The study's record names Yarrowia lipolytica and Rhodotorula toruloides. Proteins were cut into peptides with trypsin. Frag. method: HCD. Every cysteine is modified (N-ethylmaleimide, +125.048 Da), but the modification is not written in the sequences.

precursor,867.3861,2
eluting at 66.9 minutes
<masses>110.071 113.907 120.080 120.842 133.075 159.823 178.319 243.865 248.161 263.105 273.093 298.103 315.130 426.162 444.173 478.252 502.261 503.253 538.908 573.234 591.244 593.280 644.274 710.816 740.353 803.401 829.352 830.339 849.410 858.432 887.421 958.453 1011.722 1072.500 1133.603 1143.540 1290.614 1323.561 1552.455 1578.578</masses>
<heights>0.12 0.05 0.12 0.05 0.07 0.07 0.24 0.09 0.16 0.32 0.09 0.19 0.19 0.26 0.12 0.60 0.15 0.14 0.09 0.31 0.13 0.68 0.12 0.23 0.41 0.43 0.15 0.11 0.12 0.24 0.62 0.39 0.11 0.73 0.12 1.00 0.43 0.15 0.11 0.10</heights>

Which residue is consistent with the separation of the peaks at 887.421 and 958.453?
The interval measures 71.032 and matches alanine (A), residue mass 71.037.

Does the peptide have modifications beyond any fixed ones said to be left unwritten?
None.

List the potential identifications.
EGEQFANAFFDTETK
Match probability: 0.99
Alternative assignments: -

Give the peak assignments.
| m/z | ion |
|---|---|
| 1143.540 | y10 |
| 1072.500 | y9 |
| 593.280 | y5 |
| 887.421 | y7 |
| 478.252 | y4 |
| 1290.614 | y11 |
| 740.353 | y6 |
| 958.453 | y8 |
| 263.105 | internal FD |
| 573.234 | b5-H2O |
| 426.162 | b4-H2O |
| 315.130 | internal GEQ |
| 298.103 | b3-H2O |
| 248.161 | y2 |
| 829.352 | b8-H2O |
| 591.244 | b5 |
| 444.173 | b4 |
| 120.080 | F immonium |
| 644.274 | b6-H2O |
| 830.339 | b8-NH3 |

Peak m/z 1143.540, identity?
m/z 1143.540 is y10: the last 10 residues (ANAFFDTETK), charge 1+.

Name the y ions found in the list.
y2, y4, y5, y6, y7, y8, y9, y10 and y11.

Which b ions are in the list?
b4 and b5.

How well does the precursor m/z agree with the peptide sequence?
The expected m/z is 867.3863, making the error -0.2 ppm.